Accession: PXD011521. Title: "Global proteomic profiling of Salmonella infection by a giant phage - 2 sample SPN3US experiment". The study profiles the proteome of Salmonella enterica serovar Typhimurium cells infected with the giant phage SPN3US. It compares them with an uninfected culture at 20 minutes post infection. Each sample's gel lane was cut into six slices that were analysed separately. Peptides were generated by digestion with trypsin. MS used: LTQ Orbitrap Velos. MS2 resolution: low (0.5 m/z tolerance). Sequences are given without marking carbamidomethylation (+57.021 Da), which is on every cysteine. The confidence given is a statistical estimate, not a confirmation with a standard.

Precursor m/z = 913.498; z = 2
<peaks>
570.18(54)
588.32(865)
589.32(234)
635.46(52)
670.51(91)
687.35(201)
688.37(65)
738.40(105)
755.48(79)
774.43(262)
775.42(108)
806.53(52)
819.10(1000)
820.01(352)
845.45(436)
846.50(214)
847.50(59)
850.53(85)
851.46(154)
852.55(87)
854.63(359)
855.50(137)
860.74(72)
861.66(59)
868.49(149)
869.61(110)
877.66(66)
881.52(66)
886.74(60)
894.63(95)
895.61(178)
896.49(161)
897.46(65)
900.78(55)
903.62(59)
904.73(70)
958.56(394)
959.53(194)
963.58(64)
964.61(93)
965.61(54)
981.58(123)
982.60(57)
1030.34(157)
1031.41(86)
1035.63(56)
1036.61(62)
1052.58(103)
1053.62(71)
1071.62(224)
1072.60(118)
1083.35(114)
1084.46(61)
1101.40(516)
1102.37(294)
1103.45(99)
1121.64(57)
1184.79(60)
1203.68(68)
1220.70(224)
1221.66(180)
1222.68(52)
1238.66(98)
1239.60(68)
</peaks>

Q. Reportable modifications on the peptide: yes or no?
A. No, nothing to report.

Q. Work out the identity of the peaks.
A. 588.32 (y5) | 687.35 (y6) | 774.43 (y7) | 845.45 (y8) | 958.56 (y9) | 1071.62 (y10) | 1184.79 (y11) | 806.53 (y15 2+) | 755.48 (b7) | 868.49 (b8) | 981.58 (b9) | 1052.58 (b10) | 1238.66 (b12) | 738.40 (b7-NH3) | 850.53 (b8-H2O) | 851.46 (b8-NH3) | 963.58 (b9-H2O) | 964.61 (b9-NH3) | 1035.63 (b10-NH3) | 1121.64 (b11-H2O) | 1220.70 (b12-H2O) | 589.32 (y5 isotope) | 688.37 (y6 isotope) | 775.42 (y7 isotope) | 846.50 (y8 isotope) | 852.55 (b8-NH3 isotope) | 959.53 (y9 isotope) | 965.61 (b9-NH3 isotope) | 982.60 (b9 isotope) | 1072.60 (y10 isotope) | 1239.60 (b12 isotope)

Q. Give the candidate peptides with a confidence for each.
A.
* ITANQNLIIASVPESQK (0.99)